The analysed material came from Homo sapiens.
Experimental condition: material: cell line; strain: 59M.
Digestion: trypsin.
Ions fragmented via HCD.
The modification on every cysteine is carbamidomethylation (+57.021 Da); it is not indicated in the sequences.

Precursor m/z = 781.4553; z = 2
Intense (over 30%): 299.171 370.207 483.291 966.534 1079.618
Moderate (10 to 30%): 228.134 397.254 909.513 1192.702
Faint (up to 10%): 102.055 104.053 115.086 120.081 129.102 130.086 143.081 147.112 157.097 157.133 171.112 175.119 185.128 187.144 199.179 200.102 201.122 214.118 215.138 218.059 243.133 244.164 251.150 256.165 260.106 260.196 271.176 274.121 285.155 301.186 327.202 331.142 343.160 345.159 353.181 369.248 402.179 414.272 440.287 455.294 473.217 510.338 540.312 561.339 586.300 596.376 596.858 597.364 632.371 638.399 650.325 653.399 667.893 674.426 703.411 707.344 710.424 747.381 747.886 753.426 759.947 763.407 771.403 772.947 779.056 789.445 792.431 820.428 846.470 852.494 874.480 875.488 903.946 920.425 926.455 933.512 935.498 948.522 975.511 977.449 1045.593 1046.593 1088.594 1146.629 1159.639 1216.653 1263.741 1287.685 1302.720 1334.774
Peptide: (carb)-LAAAILGGVDQIHIK - 0.99
Mods: carbamylation on the N-terminus
Precursor mass error: -1.7 ppm
Backbone bonds with an ion: 14 of 14
Precursor neutral mass: 1560.896 Da
Marked peaks:
mz,ion
115.09,int AA-CO
129.10,a1
130.09,y1-NH3
143.08,int AA
147.11,y1
157.10,b1
157.13,int AI-CO
171.11,int LG
185.13,int AI
214.12,int AAA
228.13,b2
251.15,int IH
256.17,int AAI
260.20,y2
271.18,a3
299.17,b3
327.20,int AAAI
343.16,int VDQ
369.25,int AAIL
370.21,b4
397.25,y3
455.29,a5
483.29,b5
510.34,y4
540.31,y10²⁺
596.38,b6
596.86,y11²⁺
597.36,y11²⁺ iso1
632.37,y12²⁺
638.40,y5
653.40,b7
667.89,y13²⁺
703.41,y14²⁺
710.42,b8
753.43,y6
772.95,precursor-NH3²⁺
852.49,y7
909.51,y8
948.52,y9-H2O
966.53,y9
1079.62,y10
1192.70,y11
1263.74,y12
1302.72,b13
1334.77,y13